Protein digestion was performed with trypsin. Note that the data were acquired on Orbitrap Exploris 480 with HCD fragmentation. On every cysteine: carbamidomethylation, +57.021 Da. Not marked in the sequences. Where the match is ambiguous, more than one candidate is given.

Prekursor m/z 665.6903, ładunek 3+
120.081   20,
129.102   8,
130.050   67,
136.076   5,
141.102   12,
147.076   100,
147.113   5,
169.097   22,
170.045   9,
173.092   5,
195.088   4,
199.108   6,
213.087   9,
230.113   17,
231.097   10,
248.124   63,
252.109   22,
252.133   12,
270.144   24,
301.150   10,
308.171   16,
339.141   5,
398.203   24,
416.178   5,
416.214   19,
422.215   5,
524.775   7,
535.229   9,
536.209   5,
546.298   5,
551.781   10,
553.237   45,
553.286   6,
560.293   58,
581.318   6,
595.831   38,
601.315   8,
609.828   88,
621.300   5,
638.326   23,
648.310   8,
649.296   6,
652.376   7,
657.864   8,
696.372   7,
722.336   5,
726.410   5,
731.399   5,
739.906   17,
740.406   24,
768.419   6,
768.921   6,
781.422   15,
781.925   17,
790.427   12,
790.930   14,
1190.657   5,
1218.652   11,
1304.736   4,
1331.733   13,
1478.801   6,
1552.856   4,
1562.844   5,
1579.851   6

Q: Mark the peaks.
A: 120.081 (Imm-F) | 130.050 (y1-NH3) | 141.102 (internal-PA-CO) | 147.076 (y1) | 169.097 (internal-PA) | 173.092 (internal-AT) | 195.088 (internal-GH) | 199.108 (internal-TP) | 230.113 (y2-H2O) | 231.097 (y2-NH3) | 248.124 (y2) | 252.109 (internal-HN) | 252.133 (internal-TPA-H2O) | 270.144 (internal-TPA) | 301.150 (y3-H2O) | 308.171 (b3) | 398.203 (y4-H2O) | 416.214 (y4) | 422.215 (b4) | 551.781 (b9-NH3²⁺) | 560.293 (b9²⁺) | 601.315 (b10-NH3²⁺) | 609.828 (b10²⁺) | 722.336 (b6) | 739.906 (b12²⁺) | 740.406 (b12²⁺ 13C) | 781.422 (b13-H2O²⁺) | 781.925 (b13-H2O²⁺ 13C) | 790.427 (b13²⁺) | 790.930 (b13²⁺ 13C) | 1190.657 (a10) | 1218.652 (b10) | 1331.733 (b11) | 1478.801 (b12) | 1579.851 (b13)

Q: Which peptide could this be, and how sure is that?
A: LGHNNWLRQVLFTPATQ (0.99)

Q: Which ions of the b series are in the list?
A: b3, b4, b6, b9, b10, b11, b12 and b13.

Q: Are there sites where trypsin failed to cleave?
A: 1, namely after R8.

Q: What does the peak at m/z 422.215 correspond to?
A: The peak at m/z 422.215 is b4: the first 4 residues (LGHN), charge 1+.